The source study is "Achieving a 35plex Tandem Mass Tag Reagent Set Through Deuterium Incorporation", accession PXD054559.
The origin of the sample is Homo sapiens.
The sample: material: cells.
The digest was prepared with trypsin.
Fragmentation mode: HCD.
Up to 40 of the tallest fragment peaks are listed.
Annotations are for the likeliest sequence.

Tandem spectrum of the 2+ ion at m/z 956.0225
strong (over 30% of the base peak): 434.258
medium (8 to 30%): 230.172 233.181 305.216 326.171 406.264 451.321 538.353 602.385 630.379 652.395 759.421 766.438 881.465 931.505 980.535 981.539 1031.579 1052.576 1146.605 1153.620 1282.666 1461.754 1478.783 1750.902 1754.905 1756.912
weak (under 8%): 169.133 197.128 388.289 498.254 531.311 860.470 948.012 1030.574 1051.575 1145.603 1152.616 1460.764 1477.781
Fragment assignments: 451.32 is y1 +K[+304.2071], 538.35 is y2 +S, 652.40 is y3 +N, 766.44 is y4 +N, 881.47 is y5 +D, 980.54 is y6 +V, 1051.58 is y7 +A, 1152.62 is y8 +T, 1477.78 is y11 +PVE, 434.26 is b1 +[+304.2071]-E, 531.31 is b2 +P, 630.38 is b3 +V, 759.42 is b4 +E, 860.47 is b5 +T, 931.51 is b6 +A, 1030.57 is b7 +V, 1145.60 is b8 +D, 1460.76 is y11-NH3, 406.26 is a1, 602.39 is a3, 169.13 is internal-PV-CO, 197.13 is internal-PV, 326.17 is internal-PVE, 498.25 is internal-PVETA, 305.22 is whole tag
Best match: [+304.2071]-EPVETAVDNNSK[+304.2071]
Posterior probability: 99%
Next best: -
Mods: a TMTpro tag on the N-terminus and a TMTpro tag on K12
Elemental formula: C69[13C]14H137N17[15N]4O29
Precursor error: +3.3 ppm
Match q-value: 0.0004
Measured neutral mass: 1910.030 Da
Order taken from the database: none